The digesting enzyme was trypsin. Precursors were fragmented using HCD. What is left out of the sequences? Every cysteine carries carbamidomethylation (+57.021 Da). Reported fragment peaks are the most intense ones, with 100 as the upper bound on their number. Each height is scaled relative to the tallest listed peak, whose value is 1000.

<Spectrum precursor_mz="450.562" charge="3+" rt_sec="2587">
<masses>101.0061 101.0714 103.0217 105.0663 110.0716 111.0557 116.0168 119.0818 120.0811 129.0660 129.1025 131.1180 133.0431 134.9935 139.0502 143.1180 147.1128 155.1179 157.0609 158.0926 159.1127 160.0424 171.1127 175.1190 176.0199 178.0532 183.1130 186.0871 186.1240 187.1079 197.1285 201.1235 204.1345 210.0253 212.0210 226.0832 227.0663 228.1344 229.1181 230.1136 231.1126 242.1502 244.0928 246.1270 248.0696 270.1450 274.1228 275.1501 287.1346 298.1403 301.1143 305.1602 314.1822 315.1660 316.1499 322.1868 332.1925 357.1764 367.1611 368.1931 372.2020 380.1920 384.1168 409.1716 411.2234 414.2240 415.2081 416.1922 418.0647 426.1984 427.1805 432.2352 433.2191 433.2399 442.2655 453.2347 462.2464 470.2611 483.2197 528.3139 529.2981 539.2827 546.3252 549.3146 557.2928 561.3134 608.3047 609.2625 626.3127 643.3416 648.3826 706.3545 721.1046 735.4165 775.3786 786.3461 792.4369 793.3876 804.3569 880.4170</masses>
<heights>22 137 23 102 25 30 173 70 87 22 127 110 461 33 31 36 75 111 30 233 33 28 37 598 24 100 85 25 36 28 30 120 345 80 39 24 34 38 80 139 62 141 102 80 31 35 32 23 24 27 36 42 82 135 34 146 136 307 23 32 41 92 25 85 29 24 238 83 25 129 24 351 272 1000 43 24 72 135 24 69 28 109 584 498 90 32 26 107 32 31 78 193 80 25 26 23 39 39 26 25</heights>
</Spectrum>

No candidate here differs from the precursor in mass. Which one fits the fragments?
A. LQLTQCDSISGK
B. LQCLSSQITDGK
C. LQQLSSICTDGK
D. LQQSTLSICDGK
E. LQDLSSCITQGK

E (LQDLSSCITQGK).

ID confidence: 99%
Peak annotations:
| m/z | ion |
|---|---|
| 147.1128 | y1 |
| 204.1345 | y2 |
| 332.1925 | y3 |
| 433.2399 | y4 |
| 546.3252 | y5 |
| 706.3545 | y6 |
| 793.3876 | y7 |
| 880.4170 | y8 |
| 242.1502 | b2 |
| 357.1764 | b3 |
| 470.2611 | b4 |
| 557.2928 | b5 |
| 804.3569 | b7 |
| 129.1025 | y1-H2O |
| 186.1240 | y2-H2O |
| 187.1079 | y2-NH3 |
| 314.1822 | y3-H2O |
| 315.1660 | y3-NH3 |
| 528.3139 | y5-H2O |
| 529.2981 | y5-NH3 |
| 775.3786 | y7-H2O |
| 453.2347 | b4-NH3 |
| 539.2827 | b5-H2O |
| 626.3127 | b6-H2O |
| 786.3461 | b7-H2O |
| 442.2655 | a4 |
| 287.1346 | internal TQG |
| 298.1403 | internal DLS-H2O |
| 316.1499 | internal DLS |
| 101.0714 | Imm-Q |
| 133.0431 | Imm-C(cam) |